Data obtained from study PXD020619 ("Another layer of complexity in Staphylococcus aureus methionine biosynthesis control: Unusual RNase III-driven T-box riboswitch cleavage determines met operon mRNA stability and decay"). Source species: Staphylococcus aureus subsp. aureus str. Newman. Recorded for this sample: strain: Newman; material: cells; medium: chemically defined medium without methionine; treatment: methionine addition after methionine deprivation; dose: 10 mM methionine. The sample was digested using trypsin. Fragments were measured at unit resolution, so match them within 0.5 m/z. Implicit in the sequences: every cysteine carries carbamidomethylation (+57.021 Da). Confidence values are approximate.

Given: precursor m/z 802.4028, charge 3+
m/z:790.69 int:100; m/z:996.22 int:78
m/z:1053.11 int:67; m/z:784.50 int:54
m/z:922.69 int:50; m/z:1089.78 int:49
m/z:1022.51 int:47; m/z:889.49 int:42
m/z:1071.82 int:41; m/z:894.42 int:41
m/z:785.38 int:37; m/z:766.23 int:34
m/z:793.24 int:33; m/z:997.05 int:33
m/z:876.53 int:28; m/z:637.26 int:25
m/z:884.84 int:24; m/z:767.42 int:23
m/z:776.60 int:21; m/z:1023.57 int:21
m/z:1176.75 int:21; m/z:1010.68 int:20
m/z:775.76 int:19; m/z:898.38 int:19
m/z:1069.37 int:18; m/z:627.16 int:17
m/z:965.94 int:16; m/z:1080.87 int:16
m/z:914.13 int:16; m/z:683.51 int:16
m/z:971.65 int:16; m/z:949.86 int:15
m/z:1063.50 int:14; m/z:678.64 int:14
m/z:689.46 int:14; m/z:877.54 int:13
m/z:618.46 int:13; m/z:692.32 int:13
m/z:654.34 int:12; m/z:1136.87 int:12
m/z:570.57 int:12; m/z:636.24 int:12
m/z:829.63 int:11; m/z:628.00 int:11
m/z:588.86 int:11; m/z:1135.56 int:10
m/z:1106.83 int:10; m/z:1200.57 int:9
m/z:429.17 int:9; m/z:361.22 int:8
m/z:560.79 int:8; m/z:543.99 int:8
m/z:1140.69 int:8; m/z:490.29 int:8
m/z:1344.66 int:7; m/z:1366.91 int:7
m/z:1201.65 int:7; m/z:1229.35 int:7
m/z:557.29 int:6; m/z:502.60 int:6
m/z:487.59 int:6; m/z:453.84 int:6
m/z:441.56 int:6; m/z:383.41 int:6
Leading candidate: QVGTGTQKVEELLQQEFEDAR (near certain)
PTMs: none; Molecular formula: C102H165N29O38; Precursor error: -0.2 ppm; Intensity explained: 30%; Measured neutral mass: 2404.187 Da; Order taken from the database: Q1-V2, G3-T4, G5-E10, E11-L12, D19-R21
Marked peaks: y19(2+) 1089.78; y8 1022.51; b19-H2O(2+) 1071.82; y7 894.42; y6 766.23; y5 637.26; b16(2+) 884.84; y8 M+1 1023.57; y17(2+) 1010.68; b13-H2O(2+) 683.51; y11(2+) 689.46; b13(2+) 692.32; b7-H2O 654.34; b11-H2O(2+) 570.57; b12(2+) 636.24; y9 1135.56; y3 361.22; b11-NH3 1140.69; y4 490.29